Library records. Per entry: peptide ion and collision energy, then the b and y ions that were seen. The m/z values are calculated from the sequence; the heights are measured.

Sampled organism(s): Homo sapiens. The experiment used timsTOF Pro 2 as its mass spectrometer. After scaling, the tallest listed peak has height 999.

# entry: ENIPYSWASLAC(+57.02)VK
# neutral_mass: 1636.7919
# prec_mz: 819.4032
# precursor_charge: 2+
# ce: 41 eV
MZ | relative abundance | ion
---: | ---: | ---:
244.093 | 862 | b2
357.177 | 852 | b3
406.212 | 831 | y3
454.230 | 999 | b4
477.249 | 978 | y4
590.333 | 778 | y5
677.365 | 820 | y6
748.402 | 431 | y7
934.482 | 778 | y8
1281.630 | 589 | y11

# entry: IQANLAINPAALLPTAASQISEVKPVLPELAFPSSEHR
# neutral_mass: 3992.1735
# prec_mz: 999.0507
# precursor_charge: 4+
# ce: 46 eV
MZ | relative abundance | ion
---: | ---: | ---:
242.150 | 442 | b2
313.187 | 745 | b3
427.230 | 520 | b4
522.267 | 678 | y9(2+)
528.253 | 400 | y4
540.314 | 999 | b5
611.351 | 418 | b6
615.284 | 509 | y5
635.315 | 509 | y11(2+)
712.337 | 890 | y6
724.435 | 720 | b7
789.917 | 54 | y14(2+)
838.478 | 654 | b8
859.406 | 357 | y7
903.499 | 478 | y16(2+)
930.443 | 339 | y8
935.531 | 545 | b9
968.020 | 412 | y17(2+)
1006.568 | 394 | b10
1011.536 | 375 | y18(2+)
1043.527 | 157 | y9
1077.605 | 309 | b11
1132.108 | 400 | y20(2+)
1172.569 | 151 | y10
1175.624 | 472 | y21(2+)
1190.689 | 309 | b12
1211.142 | 297 | y22(2+)
1246.661 | 533 | y23(2+)
1269.622 | 121 | y11
1303.773 | 375 | b13
1345.711 | 593 | y25(2+)
1362.786 | 775 | b27(2+)
1382.706 | 67 | y12
1402.253 | 345 | y26(2+)
1458.795 | 285 | y27(2+)
1494.314 | 442 | y28(2+)
1529.832 | 266 | y29(2+)
1578.828 | 272 | y14

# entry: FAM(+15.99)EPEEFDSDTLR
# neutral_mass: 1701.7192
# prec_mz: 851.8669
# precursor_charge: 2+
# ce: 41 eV
MZ | relative abundance | ion
---: | ---: | ---:
288.203 | 391 | y2
366.148 | 448 | b3
389.251 | 773 | y3
495.191 | 566 | b4
504.278 | 355 | y4
591.310 | 685 | y5
592.244 | 530 | b5
706.337 | 371 | y6
721.286 | 330 | b6
850.329 | 263 | b7
853.405 | 705 | y7
982.448 | 484 | y8
1208.543 | 999 | y10
1337.586 | 258 | y11
1484.621 | 124 | y12

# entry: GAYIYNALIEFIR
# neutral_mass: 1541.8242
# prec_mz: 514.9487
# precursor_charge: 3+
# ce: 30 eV
MZ | relative abundance | ion
---: | ---: | ---:
435.271 | 759 | y3
564.314 | 406 | y4
677.398 | 926 | y5
753.357 | 531 | b7
790.482 | 645 | y6
975.562 | 999 | y8

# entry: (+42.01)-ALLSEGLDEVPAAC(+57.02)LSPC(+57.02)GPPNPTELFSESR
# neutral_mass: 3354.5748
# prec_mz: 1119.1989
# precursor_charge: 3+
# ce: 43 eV
MZ | relative abundance | ion
---: | ---: | ---:
340.223 | 999 | b3
427.255 | 245 | b4
556.298 | 215 | b5
613.319 | 735 | b6
726.403 | 872 | b7
738.378 | 88 | y6
844.391 | 764 | y15(2+)
887.907 | 88 | y16(2+)
970.473 | 480 | b9
1069.541 | 823 | b10
1144.028 | 744 | y21(2+)
1400.649 | 294 | y26(2+)

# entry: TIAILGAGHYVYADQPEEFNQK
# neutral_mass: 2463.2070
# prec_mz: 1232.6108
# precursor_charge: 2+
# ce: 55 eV
MZ | relative abundance | ion
---: | ---: | ---:
389.214 | 999 | y3
536.283 | 728 | y4
665.325 | 928 | y5
997.547 | 913 | b10
1019.479 | 970 | y8
1259.678 | 899 | b12
1445.742 | 585 | b14
1630.738 | 599 | y13

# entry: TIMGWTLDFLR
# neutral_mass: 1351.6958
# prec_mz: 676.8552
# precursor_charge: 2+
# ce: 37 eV
MZ | relative abundance | ion
---: | ---: | ---:
403.201 | 239 | b4
435.271 | 234 | y3
550.298 | 171 | y4
589.280 | 217 | b5
663.382 | 165 | y5
764.430 | 999 | y6
918.439 | 25 | b8
950.509 | 223 | y7
1007.531 | 374 | y8
1138.571 | 482 | y9

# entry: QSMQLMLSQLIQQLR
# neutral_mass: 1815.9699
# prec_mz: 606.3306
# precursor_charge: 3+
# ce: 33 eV
MZ | relative abundance | ion
---: | ---: | ---:
347.138 | 531 | b3
416.262 | 999 | y3
475.197 | 759 | b4
544.320 | 801 | y4
588.281 | 614 | b5
657.404 | 583 | y5
719.321 | 958 | b6
770.488 | 853 | y6
832.406 | 333 | b7
898.547 | 416 | y7
985.579 | 718 | y8
1098.663 | 489 | y9

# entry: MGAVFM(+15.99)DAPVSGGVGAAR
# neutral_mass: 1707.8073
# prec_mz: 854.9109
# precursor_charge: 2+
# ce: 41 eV
MZ | relative abundance | ion
---: | ---: | ---:
246.156 | 513 | y2
317.193 | 383 | y3
374.215 | 559 | y4
506.243 | 373 | b5
530.305 | 414 | y6
587.326 | 233 | y7
653.279 | 378 | b6
674.358 | 999 | y8
768.305 | 492 | b7
773.426 | 714 | y9
839.343 | 331 | b8
870.479 | 854 | y10
941.516 | 404 | y11
1035.464 | 310 | b10
1056.543 | 223 | y12
1203.579 | 52 | y13
1350.647 | 207 | y14
1463.666 | 191 | b16

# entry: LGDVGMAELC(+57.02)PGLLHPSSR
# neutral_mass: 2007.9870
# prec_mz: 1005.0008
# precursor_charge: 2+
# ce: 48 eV
MZ | relative abundance | ion
---: | ---: | ---:
286.140 | 374 | b3
446.236 | 999 | y4
573.270 | 263 | b6
583.295 | 532 | y5
644.307 | 555 | b7
696.379 | 836 | y6
773.350 | 362 | b8
809.463 | 327 | y7
886.434 | 181 | b9
963.537 | 614 | y9
1046.464 | 532 | b10
1123.568 | 304 | y10
1236.652 | 310 | y11
1365.694 | 427 | y12
1426.707 | 53 | b14
1436.731 | 216 | y13
1563.766 | 286 | b15

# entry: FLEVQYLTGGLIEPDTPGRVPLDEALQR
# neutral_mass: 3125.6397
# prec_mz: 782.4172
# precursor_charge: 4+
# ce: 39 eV
MZ | relative abundance | ion
---: | ---: | ---:
261.160 | 112 | b2
303.178 | 106 | y2
390.202 | 197 | b3
416.262 | 134 | y3
471.256 | 114 | y8(2+)
487.299 | 70 | y4
489.271 | 119 | b4
520.790 | 56 | y9(2+)
616.341 | 154 | y5
617.329 | 92 | b5
675.878 | 253 | y12(2+)
726.402 | 220 | y13(2+)
731.368 | 57 | y6
780.393 | 151 | b6
783.915 | 147 | y14(2+)
832.442 | 999 | y15(2+)
844.452 | 91 | y7
893.477 | 160 | b7
896.963 | 338 | y16(2+)
941.505 | 88 | y8
953.505 | 280 | y17(2+)
994.524 | 99 | b8
1010.047 | 96 | y18(2+)
1038.558 | 109 | y19(2+)
1040.573 | 43 | y9
1067.069 | 128 | y20(2+)
1093.578 | 80 | b20(2+)
1108.567 | 249 | b10
1117.592 | 78 | y21(2+)
1174.134 | 116 | y22(2+)
1196.675 | 83 | y10
1221.651 | 85 | b11
1255.666 | 119 | y23(2+)
1256.160 | 93 | b23(2+)
1334.735 | 88 | b12

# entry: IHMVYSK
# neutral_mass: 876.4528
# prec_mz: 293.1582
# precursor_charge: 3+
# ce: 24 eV
MZ | relative abundance | ion
---: | ---: | ---:
234.145 | 360 | y2
251.150 | 710 | b2
382.191 | 999 | b3
397.208 | 603 | y3
481.259 | 385 | b4
627.317 | 289 | y5

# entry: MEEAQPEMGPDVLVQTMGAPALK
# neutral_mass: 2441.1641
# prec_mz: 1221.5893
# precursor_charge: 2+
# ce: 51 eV
MZ | relative abundance | ion
---: | ---: | ---:
390.133 | 988 | b3
428.287 | 921 | y4
461.170 | 577 | b4
556.345 | 766 | y6
589.229 | 777 | b5
686.281 | 455 | b6
687.386 | 666 | y7
788.433 | 932 | y8
815.324 | 655 | b7
916.492 | 544 | y9
946.365 | 988 | b8
1003.386 | 777 | b9
1015.560 | 611 | y10
1128.645 | 666 | y11
1314.534 | 966 | b12
1427.618 | 633 | b13
1439.793 | 999 | y14
1526.687 | 633 | b14
1654.745 | 466 | b15

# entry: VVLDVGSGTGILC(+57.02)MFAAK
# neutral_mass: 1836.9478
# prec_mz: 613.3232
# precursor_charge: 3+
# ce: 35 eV
MZ | relative abundance | ion
---: | ---: | ---:
312.228 | 701 | b3
420.709 | 919 | y7(2+)
427.255 | 435 | b4
436.255 | 774 | y4
477.251 | 709 | y8(2+)
526.324 | 258 | b5
567.296 | 999 | y5
583.345 | 362 | b6
670.377 | 774 | b7
727.327 | 483 | y6
727.398 | 362 | b8
840.411 | 403 | y7
885.468 | 758 | b10
1010.516 | 185 | y9